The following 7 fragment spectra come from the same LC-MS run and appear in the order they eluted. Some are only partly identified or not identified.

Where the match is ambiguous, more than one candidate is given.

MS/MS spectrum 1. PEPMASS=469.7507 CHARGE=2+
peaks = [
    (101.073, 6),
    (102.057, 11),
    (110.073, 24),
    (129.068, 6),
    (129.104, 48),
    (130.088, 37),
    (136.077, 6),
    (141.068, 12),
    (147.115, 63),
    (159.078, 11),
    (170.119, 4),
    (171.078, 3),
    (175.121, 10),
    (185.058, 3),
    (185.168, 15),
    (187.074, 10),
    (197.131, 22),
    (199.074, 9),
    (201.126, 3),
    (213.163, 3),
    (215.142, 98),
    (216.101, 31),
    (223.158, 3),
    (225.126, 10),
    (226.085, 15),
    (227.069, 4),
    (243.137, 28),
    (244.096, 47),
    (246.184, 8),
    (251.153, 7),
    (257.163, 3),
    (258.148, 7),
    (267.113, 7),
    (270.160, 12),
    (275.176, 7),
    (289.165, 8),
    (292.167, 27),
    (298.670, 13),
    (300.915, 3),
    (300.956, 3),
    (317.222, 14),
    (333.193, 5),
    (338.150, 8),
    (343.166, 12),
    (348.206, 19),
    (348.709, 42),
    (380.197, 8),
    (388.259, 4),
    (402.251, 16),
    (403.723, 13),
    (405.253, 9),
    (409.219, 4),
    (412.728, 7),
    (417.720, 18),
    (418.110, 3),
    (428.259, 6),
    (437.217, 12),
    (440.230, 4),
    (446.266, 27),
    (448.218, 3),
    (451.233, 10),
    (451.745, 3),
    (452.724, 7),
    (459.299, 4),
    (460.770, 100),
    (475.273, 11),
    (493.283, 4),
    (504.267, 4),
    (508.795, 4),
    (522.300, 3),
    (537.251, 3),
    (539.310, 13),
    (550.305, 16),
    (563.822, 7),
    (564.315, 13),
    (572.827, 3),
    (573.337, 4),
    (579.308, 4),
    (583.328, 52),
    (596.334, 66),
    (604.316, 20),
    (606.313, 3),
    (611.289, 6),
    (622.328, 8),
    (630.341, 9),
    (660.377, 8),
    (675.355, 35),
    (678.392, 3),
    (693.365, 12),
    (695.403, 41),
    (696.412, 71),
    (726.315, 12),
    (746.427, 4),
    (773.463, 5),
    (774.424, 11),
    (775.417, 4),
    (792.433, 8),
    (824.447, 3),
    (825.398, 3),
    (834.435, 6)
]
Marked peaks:
- y1 +R, 175.121
- y2 +N, 289.165
- y3 +I, 402.251
- y4 +H, 539.310
- y4++, 270.160
- y5 +G, 596.334
- y5++, 298.670
- y6 +V, 695.403
- y6++, 348.206
- y7 +E, 824.447
- y7++, 412.728
- b2 +NE, 244.096
- b3 +V, 343.166
- b5 +GH, 537.251
- y5-NH3, 579.308
- y7-H2O++, 403.723
- b2-H2O, 226.085
- b2-NH3, 227.069
- a2, 216.101
- immonium E, 102.057
- immonium H, 110.073
Suggested sequence: NEVGHINR - 99%
Monoisotopic mass: 937.4730 Da
Matched intensity: 25%
Residues the ladder does not order: none

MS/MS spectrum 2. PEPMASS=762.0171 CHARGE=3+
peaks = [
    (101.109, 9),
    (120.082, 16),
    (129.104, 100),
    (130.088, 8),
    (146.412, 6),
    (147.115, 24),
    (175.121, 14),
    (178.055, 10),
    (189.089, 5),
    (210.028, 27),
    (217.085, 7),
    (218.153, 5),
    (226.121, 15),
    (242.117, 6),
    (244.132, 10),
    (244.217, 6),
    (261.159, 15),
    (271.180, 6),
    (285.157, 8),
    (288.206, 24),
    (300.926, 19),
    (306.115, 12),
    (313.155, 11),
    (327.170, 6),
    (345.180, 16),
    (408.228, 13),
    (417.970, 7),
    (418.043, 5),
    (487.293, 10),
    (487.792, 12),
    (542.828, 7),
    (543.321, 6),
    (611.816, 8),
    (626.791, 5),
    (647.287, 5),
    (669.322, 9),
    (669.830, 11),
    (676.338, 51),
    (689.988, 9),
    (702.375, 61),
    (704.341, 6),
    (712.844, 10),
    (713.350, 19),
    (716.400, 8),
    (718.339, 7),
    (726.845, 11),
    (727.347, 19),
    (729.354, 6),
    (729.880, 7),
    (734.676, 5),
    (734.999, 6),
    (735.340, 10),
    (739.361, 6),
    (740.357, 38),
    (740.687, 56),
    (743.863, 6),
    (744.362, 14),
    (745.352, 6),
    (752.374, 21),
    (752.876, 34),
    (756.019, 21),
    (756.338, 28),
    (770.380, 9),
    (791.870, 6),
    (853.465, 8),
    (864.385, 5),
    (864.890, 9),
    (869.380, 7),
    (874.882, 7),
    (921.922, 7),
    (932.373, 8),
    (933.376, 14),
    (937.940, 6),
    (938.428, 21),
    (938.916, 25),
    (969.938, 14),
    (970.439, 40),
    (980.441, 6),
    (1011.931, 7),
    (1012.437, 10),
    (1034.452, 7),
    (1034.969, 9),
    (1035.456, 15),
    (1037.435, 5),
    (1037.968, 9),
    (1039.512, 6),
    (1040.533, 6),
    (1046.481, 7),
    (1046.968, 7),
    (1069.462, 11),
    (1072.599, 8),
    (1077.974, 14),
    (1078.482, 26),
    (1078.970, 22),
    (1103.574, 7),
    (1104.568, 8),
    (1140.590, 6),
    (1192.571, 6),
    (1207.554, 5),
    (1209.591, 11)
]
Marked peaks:
- y1 +K, 147.115
- y2 +N, 261.159
- y3 +F, 408.228
- y10++, 611.816
- y11++ +E, 676.338
- y14++ +M(ox)ND, 864.385
- y15++ +N(deam), 921.922
- y16++ +P, 970.439
- y16+++, 647.287
- y17++ +E, 1034.969
- y18++ +S, 1078.482
- b3 +KSE, 345.180
- b8, 933.376
- b16++, 938.916
- b17++ +F, 1012.437
- b18++ +N, 1069.462
- y1-H2O, 129.104
- y1-NH3, 130.088
- y2-NH3, 244.132
- y16-CH4SO++, 938.428
- b3-H2O, 327.170
- a1, 101.109
- p-H2O+++, 756.019
- p-NH3+++, 756.338
- immonium F, 120.082
- y14++ 13C, 864.890
Suggested sequence: KSEPN(deam)M(ox)NDERELSAEEFNK - 55%; or KSEPNM(ox)N(deam)DERELSAEEFNK - 35%
The doubt is over which residue is modified.

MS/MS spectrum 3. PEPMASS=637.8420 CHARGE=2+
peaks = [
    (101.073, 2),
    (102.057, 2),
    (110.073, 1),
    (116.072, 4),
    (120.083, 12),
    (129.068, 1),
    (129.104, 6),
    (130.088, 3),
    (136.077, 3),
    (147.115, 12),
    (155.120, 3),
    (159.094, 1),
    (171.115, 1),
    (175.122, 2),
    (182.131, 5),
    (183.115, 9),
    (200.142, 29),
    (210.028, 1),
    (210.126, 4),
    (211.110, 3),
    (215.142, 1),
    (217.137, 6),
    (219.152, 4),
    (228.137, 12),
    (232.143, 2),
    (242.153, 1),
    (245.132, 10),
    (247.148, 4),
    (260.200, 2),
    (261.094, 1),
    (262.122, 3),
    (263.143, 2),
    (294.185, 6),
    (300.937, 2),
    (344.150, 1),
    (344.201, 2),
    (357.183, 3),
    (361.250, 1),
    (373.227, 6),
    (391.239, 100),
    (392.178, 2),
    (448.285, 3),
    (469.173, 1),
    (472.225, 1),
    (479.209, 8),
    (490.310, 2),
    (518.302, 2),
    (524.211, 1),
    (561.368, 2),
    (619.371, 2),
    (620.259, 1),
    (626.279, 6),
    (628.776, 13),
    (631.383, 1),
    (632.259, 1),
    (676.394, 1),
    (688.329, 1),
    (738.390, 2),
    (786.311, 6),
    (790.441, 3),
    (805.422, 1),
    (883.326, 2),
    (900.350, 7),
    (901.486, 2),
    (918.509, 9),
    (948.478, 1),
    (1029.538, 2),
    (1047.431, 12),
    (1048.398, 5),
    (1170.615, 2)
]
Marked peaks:
- y1 +K, 147.115
- y2 +L, 260.200
- y3 +T, 361.250
- y4 +S, 448.285
- y5 +L, 561.368
- y6 +D, 676.394
- y7 +N, 790.441
- y8 +Q, 918.509
- b2 +NL, 228.137
- b3 +E, 357.183
- y1-H2O, 129.104
- y1-NH3, 130.088
- y9-H2O, 1029.538
- b2-H2O, 210.126
- b2-NH3, 211.110
- a2, 200.142
- immonium Q, 101.073
- immonium E, 102.057
Suggested sequence: NLEQNDLSTLK - 99%
Monoisotopic mass: 1273.6514 Da
Matched intensity: 26%
Taxon: Leuconostoc gelidum
Residues the ladder does not order: N1-L2

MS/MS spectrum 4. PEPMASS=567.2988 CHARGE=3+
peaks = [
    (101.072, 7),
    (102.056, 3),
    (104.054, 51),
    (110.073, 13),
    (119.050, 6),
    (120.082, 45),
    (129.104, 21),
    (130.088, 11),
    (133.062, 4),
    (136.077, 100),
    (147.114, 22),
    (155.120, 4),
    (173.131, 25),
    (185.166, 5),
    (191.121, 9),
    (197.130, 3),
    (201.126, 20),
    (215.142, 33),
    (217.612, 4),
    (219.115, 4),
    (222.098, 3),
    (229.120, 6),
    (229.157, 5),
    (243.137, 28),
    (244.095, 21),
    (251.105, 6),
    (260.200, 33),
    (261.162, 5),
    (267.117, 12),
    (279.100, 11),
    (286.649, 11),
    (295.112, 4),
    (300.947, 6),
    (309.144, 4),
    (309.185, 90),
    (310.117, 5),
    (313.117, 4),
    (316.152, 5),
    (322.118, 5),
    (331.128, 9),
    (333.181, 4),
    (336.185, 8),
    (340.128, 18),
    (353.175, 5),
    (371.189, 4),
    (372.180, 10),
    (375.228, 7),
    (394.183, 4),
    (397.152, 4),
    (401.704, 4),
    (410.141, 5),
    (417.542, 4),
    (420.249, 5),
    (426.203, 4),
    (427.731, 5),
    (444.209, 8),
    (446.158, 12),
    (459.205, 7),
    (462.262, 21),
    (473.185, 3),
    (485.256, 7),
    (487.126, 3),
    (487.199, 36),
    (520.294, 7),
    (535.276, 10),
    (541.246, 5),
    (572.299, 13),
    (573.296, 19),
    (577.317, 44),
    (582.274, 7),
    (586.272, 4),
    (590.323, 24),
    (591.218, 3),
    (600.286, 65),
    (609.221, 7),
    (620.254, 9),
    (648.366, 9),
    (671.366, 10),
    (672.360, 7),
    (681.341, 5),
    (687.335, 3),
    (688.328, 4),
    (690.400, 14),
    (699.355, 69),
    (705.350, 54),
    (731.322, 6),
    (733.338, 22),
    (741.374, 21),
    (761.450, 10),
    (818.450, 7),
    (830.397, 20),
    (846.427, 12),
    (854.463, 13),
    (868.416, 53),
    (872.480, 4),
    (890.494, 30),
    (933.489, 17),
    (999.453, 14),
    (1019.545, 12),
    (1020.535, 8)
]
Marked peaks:
- y1 +K, 147.114
- y2 +N, 261.162
- y4 +HS, 485.256
- y7 +GAQ, 741.374
- y7++, 371.189
- y8 +L, 854.463
- y8++, 427.731
- b3 +N(deam)GH, 310.117
- b4 +Y, 473.185
- b5 +F, 620.254
- b6 +L, 733.338
- b7 +I, 846.427
- y1-H2O, 129.104
- y1-NH3, 130.088
- b10-H2O++, 535.276
- immonium Q, 101.072
- immonium H, 110.073
- immonium F, 120.082
- immonium Y, 136.077
Suggested sequence: N(deam)GHYFLILGAQHSNK - 75%

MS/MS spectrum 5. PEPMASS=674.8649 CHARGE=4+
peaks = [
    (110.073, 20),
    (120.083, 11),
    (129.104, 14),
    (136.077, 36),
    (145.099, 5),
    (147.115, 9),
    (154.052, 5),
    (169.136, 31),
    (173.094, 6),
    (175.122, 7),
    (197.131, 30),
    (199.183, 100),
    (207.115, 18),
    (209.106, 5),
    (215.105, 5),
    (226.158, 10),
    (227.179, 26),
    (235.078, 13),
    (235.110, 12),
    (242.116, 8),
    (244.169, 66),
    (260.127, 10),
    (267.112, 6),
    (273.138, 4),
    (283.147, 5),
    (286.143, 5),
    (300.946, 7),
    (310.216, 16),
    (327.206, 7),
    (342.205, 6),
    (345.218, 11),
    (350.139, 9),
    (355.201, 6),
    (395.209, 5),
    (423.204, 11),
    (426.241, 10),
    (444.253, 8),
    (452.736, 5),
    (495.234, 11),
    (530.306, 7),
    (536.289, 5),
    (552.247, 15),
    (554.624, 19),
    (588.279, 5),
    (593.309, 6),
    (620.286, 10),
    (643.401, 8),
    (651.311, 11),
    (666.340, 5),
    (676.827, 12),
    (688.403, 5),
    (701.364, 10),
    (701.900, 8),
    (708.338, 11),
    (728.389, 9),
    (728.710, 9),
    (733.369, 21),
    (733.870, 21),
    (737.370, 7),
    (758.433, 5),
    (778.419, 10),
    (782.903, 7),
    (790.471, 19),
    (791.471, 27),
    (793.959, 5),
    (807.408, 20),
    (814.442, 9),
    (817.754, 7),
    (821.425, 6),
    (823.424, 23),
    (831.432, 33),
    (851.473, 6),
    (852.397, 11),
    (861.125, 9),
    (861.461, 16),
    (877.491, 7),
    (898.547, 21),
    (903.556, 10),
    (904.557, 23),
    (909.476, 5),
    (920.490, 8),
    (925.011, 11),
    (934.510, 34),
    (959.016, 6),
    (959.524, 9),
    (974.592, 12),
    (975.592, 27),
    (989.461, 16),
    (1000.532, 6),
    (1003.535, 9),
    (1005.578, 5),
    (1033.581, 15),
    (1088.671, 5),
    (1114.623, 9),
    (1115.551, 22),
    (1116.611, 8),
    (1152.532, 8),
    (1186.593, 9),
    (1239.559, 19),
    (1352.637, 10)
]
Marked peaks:
- y1 +K, 147.115
- y2 +P, 244.169
- y3 +T, 345.218
- y6 +FNM, 737.370
- y7 +D, 852.397
- y8 +H, 989.461
- y8++, 495.234
- y9 +Y, 1152.532
- y10 +S, 1239.559
- y10++, 620.286
- y11 +L, 1352.637
- y11++, 676.827
- y12++ +I, 733.369
- y13++ +V, 782.903
- y14++ +P, 831.432
- y14+++, 554.624
- y16++ +GV, 909.476
- y17++ +V, 959.016
- y22+++, 823.424
- y23+++ +I, 861.125
- b2 +II, 227.179
- b3 +D, 342.205
- b7, 778.419
- b8 +V, 877.491
- b9 +G, 934.510
- b10 +V, 1033.581
- b22+++, 817.754
- y1-H2O, 129.104
- y2-H2O, 226.158
- y3-H2O, 327.206
- a2, 199.183
- a10, 1005.578
- int VP-CO, 169.136
- int VP, 197.131
- int AH, 209.106
- int DV, 215.105
- int HE, 267.112
- int DVA, 286.143
- int PVI, 310.216
- int DVAH, 423.204
- immonium H, 110.073
- immonium F, 120.083
- immonium Y, 136.077
- y12++ 13C, 733.870
- y23+++ 13C, 861.461
- y17++ 13C, 959.524
Suggested sequence: IIDVAHEVGVPVILSYHDFNMTPK at M+2 - 99%
Monoisotopic mass: 2693.3887 Da
Matched intensity: 59%
Taxon: Leuconostoc gelidum
Residues the ladder does not order: V4-E7, F19-M21

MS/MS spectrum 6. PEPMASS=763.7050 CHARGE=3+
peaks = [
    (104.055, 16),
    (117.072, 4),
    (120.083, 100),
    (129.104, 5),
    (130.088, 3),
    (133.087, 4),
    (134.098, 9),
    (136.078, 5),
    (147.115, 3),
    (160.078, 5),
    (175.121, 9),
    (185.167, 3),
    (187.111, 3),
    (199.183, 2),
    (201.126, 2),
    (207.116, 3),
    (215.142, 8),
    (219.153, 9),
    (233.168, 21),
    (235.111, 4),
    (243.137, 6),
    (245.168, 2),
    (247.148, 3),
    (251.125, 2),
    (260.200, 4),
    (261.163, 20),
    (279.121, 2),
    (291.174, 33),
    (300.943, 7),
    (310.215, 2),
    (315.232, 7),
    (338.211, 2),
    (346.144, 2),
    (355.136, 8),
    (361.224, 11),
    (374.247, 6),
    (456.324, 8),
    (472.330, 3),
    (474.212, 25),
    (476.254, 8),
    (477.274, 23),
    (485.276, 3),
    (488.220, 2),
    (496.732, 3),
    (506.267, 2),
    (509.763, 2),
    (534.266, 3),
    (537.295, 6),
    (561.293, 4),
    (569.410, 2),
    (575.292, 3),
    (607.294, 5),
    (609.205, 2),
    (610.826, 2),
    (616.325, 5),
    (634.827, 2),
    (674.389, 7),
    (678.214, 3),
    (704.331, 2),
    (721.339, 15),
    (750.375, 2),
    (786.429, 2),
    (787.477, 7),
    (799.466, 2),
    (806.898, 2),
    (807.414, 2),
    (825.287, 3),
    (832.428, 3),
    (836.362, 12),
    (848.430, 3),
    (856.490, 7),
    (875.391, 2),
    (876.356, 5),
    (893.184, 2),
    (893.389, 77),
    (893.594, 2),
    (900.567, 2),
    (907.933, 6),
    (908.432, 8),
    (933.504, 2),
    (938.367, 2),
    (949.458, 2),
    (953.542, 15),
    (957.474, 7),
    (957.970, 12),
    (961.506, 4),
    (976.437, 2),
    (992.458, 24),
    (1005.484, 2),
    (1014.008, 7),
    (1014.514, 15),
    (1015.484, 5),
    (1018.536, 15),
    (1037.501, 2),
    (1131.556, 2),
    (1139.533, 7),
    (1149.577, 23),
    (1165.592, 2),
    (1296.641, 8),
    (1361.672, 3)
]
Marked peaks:
- y1 +R, 175.121
- y3 +SV, 361.224
- y4 +D, 476.254
- y5 +M, 607.294
- y6 +N, 721.339
- y7 +D, 836.362
- y8 +G, 893.389
- y9 +V, 992.458
- y9++, 496.732
- y10 +F, 1139.533
- b2 +FS, 235.111
- b5 +EGL, 534.266
- b8 +KDA, 848.430
- b9 +L, 961.506
- b10 +G, 1018.536
- b10++, 509.763
- b11 +M, 1149.577
- b11++, 575.292
- b12 +F, 1296.641
- y8-H2O, 875.391
- y8-NH3, 876.356
- y9-NH3++, 488.220
- b3-H2O, 346.144
- b11-H2O, 1131.556
- a2, 207.116
- a5, 506.267
- int SV, 187.111
- int FV-CO, 219.153
- int FV, 247.148
- int MF-CO, 251.125
- int MF, 279.121
- immonium M, 104.055
- immonium F, 120.083
Suggested sequence: FSEGLKDALGMFVGDNMDSVR at M+1 - 99%
Monoisotopic mass: 2287.0613 Da
Matched intensity: 50%
Residues the ladder does not order: F1-S2, E3-L5, K6-A8, S19-V20

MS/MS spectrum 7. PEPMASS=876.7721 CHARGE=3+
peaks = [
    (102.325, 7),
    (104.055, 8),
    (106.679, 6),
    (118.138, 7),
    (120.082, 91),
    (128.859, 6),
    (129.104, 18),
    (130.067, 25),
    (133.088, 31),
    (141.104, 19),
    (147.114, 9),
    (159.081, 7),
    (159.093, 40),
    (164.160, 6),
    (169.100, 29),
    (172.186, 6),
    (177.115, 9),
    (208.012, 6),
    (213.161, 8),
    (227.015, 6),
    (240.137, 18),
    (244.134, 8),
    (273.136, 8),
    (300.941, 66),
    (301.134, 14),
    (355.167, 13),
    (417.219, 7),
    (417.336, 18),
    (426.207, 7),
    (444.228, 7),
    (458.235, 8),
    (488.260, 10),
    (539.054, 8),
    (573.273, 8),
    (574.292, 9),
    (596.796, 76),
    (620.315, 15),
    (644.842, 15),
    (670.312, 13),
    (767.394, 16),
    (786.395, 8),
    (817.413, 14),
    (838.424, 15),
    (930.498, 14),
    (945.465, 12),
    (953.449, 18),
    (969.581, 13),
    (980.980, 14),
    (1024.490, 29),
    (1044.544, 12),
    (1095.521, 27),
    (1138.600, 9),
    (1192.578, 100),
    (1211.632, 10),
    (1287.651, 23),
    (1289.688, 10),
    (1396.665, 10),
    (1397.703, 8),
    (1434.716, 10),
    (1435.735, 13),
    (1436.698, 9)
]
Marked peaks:
- y1 +K, 147.114
- y5, 620.315
- y6 +F, 767.394
- y7 +A, 838.424
- y8 +D, 953.449
- y9 +A, 1024.490
- y10 +A, 1095.521
- y11 +P, 1192.578
- y11++, 596.796
- y12++ +F, 670.312
- y13 +G, 1396.665
- b2 +DK, 244.134
- b4 +IM, 488.260
- b7 +TDL, 817.413
- b8 +I, 930.498
- b9 +N, 1044.544
- b11 +WG, 1287.651
- b12 +F, 1434.716
- y1-H2O, 129.104
- y2-NH3++, 130.067
- int PA-CO, 141.104
- int PA, 169.100
- int PAA, 240.137
- int NW-CO, 273.136
- int NW, 301.134
- int PAAD, 355.167
- int PAADAF, 573.273
- immonium M, 104.055
- immonium F, 120.082
- immonium W, 159.093
Suggested sequence: DKIMTDLINWGFPAADAFNVMEK at M+2 - 99%
Monoisotopic mass: 2625.2607 Da
Matched intensity: 67%
Residues the ladder does not order: D1-K2, I3-M4, T5-L7, N19-E22

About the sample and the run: Sample conditions: material: bacterial cells; medium: meat simulation medium; time: exponential growth phase. Enzymatic digestion was performed using trypsin. Tandem mass spectra were obtained on Q Exactive HF-X by means of HCD fragmentation.